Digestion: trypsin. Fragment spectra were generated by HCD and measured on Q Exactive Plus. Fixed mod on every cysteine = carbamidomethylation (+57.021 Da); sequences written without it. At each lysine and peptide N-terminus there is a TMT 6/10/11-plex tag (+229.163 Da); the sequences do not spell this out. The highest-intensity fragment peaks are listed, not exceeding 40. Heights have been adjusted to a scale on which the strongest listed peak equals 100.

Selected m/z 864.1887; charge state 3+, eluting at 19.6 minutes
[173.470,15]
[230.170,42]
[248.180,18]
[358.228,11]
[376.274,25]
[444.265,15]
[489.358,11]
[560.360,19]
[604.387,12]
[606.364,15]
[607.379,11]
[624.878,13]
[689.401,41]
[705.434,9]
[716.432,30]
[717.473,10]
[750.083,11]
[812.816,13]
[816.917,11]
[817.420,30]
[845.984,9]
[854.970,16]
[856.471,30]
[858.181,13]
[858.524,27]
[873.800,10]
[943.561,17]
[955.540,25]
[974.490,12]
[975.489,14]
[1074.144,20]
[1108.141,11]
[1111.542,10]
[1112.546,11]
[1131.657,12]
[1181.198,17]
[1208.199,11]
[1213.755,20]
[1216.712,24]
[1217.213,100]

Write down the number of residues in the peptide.
Residue count: 15.

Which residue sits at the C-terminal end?
The residue is lysine (K).

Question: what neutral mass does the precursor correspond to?
Neutral mass = 3 × (m/z − 1.00728) = 2589.544 Da.

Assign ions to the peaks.
whole tag	230.170
y(1)+	376.274
b(2)+	444.265
y(6)++	560.360
y(3)+	606.364
b(7)++	607.379
y(7)++	624.878
y(8)++	689.401
y(4)+	705.434
y(13)+++	716.432
y(11)++	845.984
prec-H2O+++	858.181
prec-H2O+++ isotope	858.524
b(11)++	943.561
y(13)++	1074.144
b(14)++	1108.141
y(14)++	1131.657
b(7)+	1213.755

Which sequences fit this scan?
VDKVVVDEEGKVTEK
Est. probability: 99%